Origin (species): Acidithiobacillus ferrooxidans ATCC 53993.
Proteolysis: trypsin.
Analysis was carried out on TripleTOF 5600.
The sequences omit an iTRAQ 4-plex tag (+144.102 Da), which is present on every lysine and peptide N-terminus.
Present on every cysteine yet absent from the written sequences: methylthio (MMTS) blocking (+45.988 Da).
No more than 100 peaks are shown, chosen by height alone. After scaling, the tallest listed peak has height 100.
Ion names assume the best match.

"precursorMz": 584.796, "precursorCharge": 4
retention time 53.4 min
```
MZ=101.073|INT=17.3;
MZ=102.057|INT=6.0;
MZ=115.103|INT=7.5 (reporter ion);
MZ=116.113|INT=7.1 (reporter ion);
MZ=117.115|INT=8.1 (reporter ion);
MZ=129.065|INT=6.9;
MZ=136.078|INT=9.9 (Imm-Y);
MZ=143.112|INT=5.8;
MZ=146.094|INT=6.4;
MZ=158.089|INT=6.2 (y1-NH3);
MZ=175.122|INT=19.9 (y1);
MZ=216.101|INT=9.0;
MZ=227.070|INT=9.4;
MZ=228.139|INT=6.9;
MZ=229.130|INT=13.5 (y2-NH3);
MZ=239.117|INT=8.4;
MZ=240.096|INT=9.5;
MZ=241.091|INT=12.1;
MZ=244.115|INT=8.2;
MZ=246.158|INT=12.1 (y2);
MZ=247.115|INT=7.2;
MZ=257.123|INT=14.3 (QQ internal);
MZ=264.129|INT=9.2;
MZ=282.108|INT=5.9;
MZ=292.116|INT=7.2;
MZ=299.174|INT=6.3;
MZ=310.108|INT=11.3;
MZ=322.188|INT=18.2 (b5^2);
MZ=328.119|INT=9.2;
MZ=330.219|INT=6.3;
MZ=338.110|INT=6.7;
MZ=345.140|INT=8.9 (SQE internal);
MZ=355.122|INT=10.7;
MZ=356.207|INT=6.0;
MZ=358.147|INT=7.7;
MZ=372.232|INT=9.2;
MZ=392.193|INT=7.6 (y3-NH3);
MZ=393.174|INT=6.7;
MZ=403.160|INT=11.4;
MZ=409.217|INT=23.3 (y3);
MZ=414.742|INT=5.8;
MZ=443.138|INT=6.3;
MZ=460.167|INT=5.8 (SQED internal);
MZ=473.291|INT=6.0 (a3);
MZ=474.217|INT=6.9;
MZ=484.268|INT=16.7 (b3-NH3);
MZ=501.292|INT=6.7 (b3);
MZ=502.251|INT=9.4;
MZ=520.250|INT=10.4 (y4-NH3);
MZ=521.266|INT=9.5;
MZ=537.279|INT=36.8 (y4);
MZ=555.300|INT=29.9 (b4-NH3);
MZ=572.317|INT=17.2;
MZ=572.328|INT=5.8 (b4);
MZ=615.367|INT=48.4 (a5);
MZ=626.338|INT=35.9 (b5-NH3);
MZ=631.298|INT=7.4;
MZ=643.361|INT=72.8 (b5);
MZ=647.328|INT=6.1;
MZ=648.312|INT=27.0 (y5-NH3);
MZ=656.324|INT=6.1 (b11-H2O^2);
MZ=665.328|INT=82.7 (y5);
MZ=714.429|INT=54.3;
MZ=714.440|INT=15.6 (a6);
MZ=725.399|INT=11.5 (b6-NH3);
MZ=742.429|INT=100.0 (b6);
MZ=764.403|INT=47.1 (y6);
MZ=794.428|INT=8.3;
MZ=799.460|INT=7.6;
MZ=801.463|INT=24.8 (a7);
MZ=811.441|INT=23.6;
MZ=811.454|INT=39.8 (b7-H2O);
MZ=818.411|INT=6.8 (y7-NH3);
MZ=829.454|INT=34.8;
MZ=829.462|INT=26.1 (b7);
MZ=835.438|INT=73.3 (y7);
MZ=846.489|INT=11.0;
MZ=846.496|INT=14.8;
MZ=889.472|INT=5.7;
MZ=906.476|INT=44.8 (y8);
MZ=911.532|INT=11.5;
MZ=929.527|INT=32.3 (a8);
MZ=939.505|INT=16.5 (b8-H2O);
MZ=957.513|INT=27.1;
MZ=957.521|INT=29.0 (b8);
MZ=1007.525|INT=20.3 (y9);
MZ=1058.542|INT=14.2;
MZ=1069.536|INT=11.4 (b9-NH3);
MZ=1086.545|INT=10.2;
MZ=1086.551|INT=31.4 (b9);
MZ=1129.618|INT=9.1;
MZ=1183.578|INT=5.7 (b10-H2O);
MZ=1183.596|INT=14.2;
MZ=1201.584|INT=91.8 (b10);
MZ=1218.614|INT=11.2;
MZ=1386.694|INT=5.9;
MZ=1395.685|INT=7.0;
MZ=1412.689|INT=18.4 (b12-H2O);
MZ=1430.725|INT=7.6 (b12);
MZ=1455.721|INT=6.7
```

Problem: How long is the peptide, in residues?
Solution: Residue count: 20.

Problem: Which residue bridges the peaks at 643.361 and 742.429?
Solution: Gap: 99.068 | Match: valine (V) | Residue mass: 99.068

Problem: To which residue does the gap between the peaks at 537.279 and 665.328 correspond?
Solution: The spacing of 128.049 matches glutamine (Q), whose residue mass is 128.059.

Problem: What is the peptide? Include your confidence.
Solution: AREAAVSQEDQTAAVQQYAR
Posterior probability: 99%